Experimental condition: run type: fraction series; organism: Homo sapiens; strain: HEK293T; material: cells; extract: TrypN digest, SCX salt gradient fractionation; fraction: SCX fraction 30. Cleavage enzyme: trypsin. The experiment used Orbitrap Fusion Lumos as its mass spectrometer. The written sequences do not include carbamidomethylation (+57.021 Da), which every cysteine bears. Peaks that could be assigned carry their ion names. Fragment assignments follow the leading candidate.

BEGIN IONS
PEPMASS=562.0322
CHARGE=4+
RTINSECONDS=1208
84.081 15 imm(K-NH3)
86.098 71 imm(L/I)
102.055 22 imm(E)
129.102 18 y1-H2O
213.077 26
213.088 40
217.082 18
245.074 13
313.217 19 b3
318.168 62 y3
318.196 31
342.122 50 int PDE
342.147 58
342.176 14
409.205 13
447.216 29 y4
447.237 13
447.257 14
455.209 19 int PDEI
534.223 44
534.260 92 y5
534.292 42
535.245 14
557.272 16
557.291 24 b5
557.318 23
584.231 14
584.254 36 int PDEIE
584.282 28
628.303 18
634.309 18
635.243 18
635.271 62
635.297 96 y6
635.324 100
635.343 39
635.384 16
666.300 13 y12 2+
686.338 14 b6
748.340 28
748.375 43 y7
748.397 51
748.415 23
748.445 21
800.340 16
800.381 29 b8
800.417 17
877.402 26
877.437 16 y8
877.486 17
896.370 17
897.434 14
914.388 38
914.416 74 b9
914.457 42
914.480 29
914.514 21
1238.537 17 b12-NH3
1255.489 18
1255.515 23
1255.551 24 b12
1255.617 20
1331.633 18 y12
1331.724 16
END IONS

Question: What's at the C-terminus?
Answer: Residue: lysine (K).

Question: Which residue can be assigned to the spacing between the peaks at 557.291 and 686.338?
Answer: The peaks are 129.047 apart, matching glutamate (E) with residue mass 129.043.

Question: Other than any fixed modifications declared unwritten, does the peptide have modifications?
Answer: No.

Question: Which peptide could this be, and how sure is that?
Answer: KAIEDEGGNPDEIEITSEGNK
Confidence: 99%

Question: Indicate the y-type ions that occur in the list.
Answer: y3, y4, y5, y6, y7, y8 and y12.

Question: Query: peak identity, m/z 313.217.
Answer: The peak at m/z 313.217 is b3: the first 3 residues (KAI), charge 1+.